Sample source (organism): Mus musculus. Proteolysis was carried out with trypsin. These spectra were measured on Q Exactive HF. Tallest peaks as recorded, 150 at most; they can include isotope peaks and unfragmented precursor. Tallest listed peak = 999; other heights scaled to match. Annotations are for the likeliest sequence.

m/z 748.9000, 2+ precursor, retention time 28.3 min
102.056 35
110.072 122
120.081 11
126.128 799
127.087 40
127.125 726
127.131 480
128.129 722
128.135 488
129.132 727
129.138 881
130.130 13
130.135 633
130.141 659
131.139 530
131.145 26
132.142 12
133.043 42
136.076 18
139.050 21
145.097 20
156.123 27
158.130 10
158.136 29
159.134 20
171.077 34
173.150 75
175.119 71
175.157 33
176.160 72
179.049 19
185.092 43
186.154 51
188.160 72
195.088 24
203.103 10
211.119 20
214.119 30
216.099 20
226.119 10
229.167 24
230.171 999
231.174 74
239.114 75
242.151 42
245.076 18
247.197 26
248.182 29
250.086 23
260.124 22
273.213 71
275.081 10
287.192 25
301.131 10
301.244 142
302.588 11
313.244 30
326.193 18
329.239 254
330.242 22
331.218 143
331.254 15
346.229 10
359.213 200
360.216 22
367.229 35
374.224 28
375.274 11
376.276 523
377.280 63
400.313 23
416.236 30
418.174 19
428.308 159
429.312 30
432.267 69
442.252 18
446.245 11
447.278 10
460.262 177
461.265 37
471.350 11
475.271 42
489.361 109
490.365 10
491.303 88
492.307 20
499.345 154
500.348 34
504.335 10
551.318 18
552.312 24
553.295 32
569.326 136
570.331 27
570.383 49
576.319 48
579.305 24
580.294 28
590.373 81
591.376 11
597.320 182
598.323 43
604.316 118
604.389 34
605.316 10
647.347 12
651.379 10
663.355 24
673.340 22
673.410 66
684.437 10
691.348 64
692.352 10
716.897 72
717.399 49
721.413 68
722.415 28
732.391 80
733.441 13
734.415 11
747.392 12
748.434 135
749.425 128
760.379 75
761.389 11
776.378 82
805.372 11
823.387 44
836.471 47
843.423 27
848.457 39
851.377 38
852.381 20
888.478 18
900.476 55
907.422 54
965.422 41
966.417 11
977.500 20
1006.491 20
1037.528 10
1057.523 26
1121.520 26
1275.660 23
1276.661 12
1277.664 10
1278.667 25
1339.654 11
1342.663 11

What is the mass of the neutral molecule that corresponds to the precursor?
Evaluating 2 × (m/z − 1.00728) gives 1495.785 Da.

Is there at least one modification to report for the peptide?
Yes. Modification list: a TMT 6/10/11-plex tag on the N-terminus, oxidation on M5 and a TMT 6/10/11-plex tag on K8.

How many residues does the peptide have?
Its length is 8 residues.

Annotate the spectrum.
* 376.28 = y1
* 491.30 = y2
* 590.37 = y3
* 900.48 = y5
* 1037.53 = y6
* 359.21 = b1
* 460.26 = b2
* 597.32 = b3
* 760.38 = b4
* 907.42 = b5
* 1006.49 = b6
* 1121.52 = b7
* 673.41 = y4-CH4SO
* 836.47 = y5-CH4SO
* 442.25 = b2-H2O
* 579.31 = b3-H2O
* 843.42 = b5-CH4SO
* 1057.52 = b7-CH4SO
* 331.22 = a1
* 432.27 = a2
* 569.33 = a3
* 732.39 = a4
* 716.90 = precursor-CH4SO^2
* 102.06 = Imm-E
* 110.07 = Imm-H
* 136.08 = Imm-Y
* 230.17 = tag ion
* 126.13 = reporter ion
* 127.13 = reporter ion
* 127.13 = reporter ion
* 128.13 = reporter ion
* 128.14 = reporter ion
* 129.13 = reporter ion
* 129.14 = reporter ion
* 130.13 = reporter ion
* 130.14 = reporter ion
* 130.14 = reporter ion
* 131.14 = reporter ion
* 131.15 = reporter ion
* 132.14 = reporter ion iso1
* 231.17 = tag ion iso1
* 360.22 = b1 iso1
* 377.28 = y1 iso1
* 461.27 = b2 iso1
* 492.31 = y2 iso1
* 570.33 = a3 iso1
* 591.38 = y3 iso1
* 598.32 = b3 iso1
* 717.40 = precursor-CH4SO^2 iso1
* 761.39 = b4 iso1

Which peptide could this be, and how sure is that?
[TMT6plex]-ETHYM[Oxidation]VDK[TMT6plex]
Match probability: 0.99
Other contenders: none